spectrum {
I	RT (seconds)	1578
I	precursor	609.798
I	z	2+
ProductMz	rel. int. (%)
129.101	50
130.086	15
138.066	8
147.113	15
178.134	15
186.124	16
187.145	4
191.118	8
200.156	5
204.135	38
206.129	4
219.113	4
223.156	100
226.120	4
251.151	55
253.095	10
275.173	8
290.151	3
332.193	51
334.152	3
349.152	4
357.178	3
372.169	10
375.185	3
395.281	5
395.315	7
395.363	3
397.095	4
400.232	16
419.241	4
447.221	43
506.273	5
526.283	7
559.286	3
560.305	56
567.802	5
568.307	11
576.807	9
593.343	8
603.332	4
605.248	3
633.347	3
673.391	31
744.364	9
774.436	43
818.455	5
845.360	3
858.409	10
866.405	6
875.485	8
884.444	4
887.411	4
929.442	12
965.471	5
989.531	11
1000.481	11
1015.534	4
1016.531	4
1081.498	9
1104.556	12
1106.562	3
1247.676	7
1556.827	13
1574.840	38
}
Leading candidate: AFAANTQDPARG
Conf.: probable, 90%
Modifications: none
Chemical formula: C51H79N17O18
Calculated mass: 1217.5789 Da
Cleavages seen: 5 of 11
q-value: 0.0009
From protein: DNA repair protein RadA (radA, A0A0B7GSC9)
Precursor neutral mass: 1217.581 Da
Residues the ladder does not order: A1-F2, T6-D8, P9-G12
Matched peaks:
191.118,a2
219.113,b2
290.151,b3
400.232,y4
744.364,y7
858.409,y8
929.442,y9
1000.481,y10
Likely also present: HIKVDKDNTTIIDGAGK (3+), giving y1 147.113, y2 204.135, b2 251.151, y3 275.173, y4 332.193, y5 447.221, y6 560.305, b5 593.343, y7 673.391, y8 774.436, y9 875.485, y10 989.531, y11 1104.556, y15 1574.840

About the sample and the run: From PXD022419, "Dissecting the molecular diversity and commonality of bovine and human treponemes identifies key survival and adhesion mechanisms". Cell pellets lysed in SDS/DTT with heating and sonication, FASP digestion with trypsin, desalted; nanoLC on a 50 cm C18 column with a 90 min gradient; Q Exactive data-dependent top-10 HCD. Conditions of this sample: organism: Treponema phagedenis; material: cell pellet. The digest was prepared with trypsin. The instrument in this experiment was Q Exactive.